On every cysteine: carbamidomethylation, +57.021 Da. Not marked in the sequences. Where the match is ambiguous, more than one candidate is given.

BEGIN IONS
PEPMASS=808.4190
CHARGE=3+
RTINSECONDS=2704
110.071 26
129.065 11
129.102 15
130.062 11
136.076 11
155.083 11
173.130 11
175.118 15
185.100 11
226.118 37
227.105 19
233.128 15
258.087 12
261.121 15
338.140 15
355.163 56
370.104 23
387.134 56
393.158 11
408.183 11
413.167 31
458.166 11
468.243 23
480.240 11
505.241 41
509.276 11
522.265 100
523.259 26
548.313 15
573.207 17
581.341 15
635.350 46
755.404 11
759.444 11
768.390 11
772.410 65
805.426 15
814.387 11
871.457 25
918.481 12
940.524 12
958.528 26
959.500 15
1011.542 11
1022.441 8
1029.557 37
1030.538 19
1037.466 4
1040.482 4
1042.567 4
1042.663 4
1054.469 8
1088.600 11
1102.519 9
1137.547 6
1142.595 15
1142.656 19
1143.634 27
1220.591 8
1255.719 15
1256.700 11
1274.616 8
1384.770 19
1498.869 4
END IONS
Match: CPEADLKPQEILASVHIPYSR (99%)
Matched intensity: 60% | From protein: Aldehyde oxidase 1 (AOX1, P80456) | Position in protein: 400-420 | Species: Oryctolagus cuniculus | Measured neutral mass: 2422.235 Da | Order taken from the database: C1-P2, L6-K7, P8-Q9, S14-V15, P18-S20
Marked peaks: 522.265 = y4; 772.410 = y6; 355.163 = int PQE; 387.134 = b3; 635.350 = y5; 505.241 = y4-NH3; 1029.557 = y9; 226.118 = int PQ; 413.167 = int PEAD; 110.071 = H immonium; 958.528 = y8; 468.243 = int PQEI; 227.105 = int PE; 1384.770 = y12; 573.207 = b5; 1255.719 = y11; 175.118 = y1; 805.426 = y14^2; 258.087 = b2; 136.076 = Y immonium; 408.183 = y3-NH3; 458.166 = b4; 814.387 = b7; 1011.542 = y9-H2O; 1022.441 = b9-NH3

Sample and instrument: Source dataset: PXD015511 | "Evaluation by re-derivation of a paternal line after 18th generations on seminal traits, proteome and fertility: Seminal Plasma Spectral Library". Taxonomy: Oryctolagus cuniculus. Sample details: strain: paternal line R; material: seminal plasma; extract: 1D SDS-PAGE gel slices, in-gel trypsin digest. Proteins were proteolysed with trypsin. Spectra were acquired on TripleTOF 5600.